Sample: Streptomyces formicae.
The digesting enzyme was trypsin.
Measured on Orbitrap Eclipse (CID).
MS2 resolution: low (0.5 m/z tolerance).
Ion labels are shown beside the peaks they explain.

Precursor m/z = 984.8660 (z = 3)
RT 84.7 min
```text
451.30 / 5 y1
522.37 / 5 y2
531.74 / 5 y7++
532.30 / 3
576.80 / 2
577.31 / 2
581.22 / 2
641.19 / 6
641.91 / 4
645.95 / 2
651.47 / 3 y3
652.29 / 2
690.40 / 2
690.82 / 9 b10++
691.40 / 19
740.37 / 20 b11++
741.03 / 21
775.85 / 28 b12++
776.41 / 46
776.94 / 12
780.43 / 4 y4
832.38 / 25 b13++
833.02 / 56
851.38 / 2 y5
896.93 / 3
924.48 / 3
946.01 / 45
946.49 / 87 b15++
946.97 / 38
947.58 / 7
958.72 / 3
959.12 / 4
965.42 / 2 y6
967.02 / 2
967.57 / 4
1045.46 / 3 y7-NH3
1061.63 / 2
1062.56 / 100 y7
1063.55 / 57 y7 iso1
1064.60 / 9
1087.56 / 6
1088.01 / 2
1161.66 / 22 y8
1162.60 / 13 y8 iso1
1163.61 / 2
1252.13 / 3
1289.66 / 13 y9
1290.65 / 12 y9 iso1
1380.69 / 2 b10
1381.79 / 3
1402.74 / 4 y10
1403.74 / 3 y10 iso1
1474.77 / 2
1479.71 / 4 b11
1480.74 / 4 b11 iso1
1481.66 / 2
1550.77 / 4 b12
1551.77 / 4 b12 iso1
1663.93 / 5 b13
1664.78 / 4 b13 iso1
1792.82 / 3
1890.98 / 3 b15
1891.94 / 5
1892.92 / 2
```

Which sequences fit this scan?
[TMTpro]-ADLAEQGYEVVAIQVPNAEEAK[TMTpro]
Match confidence: 99%

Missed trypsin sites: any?
No site was missed.

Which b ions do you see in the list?
b10, b11, b12, b13 and b15.